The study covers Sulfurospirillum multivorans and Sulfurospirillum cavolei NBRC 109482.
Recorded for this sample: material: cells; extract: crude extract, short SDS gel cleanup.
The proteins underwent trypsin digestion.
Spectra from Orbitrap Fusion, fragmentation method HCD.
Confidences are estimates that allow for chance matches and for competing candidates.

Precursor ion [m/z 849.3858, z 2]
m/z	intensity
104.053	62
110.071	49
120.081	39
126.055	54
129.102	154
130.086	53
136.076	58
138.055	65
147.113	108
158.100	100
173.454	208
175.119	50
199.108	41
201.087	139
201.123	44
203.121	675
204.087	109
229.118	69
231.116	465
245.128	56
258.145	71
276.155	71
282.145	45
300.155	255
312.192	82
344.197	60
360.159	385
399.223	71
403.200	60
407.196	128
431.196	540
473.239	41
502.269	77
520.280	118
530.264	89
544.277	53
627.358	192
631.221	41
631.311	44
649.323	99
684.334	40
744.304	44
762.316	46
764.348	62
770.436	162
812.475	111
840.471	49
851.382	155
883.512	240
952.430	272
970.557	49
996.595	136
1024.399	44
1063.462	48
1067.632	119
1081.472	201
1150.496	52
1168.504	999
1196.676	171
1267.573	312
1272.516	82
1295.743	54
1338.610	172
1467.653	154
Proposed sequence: MVEAVSETSDELMEK (0.99)
Molecular formula: C69H116N16O29S2
Calculated mass: 1696.7536 Da
Precursor mass error: +2.1 ppm
Matched intensity: 70%
Backbone bonds with an ion: 13 of 14
Residues whose order the peaks leave open: M1-V2
Fragment annotation:
104.053	62	imm M
110.071	49	none
120.081	39	none
126.055	54	none
129.102	154	y1-H2O
130.086	53	y1-NH3
136.076	58	none
138.055	65	none
147.113	108	y1
158.100	100	none
173.454	208	none
175.119	50	none
199.108	41	none
201.087	139	int(EA)
201.123	44	int(VE-CO)
203.121	675	a2
204.087	109	none
229.118	69	int(VE)
231.116	465	b2
245.128	56	none
258.145	71	y2-H2O
276.155	71	y2
282.145	45	int(VEA-H2O)
300.155	255	int(VEA)
312.192	82	none
344.197	60	none
360.159	385	b3
399.223	71	int(VEAV)
403.200	60	a4
407.196	128	y3
431.196	540	b4
473.239	41	none
502.269	77	y4-H2O
520.280	118	y4
530.264	89	b5
544.277	53	none
627.358	192	none
631.221	41	none
631.311	44	y5-H2O
649.323	99	y5
684.334	40	none
744.304	44	none
762.316	46	none
764.348	62	y6
770.436	162	none
812.475	111	none
840.471	49	none
851.382	155	y7
883.512	240	none
952.430	272	y8
970.557	49	none
996.595	136	none
1024.399	44	none
1063.462	48	y9-H2O
1067.632	119	none
1081.472	201	y9
1150.496	52	y10-H2O
1168.504	999	y10
1196.676	171	none
1267.573	312	y11
1272.516	82	none
1295.743	54	none
1338.610	172	y12
1467.653	154	y13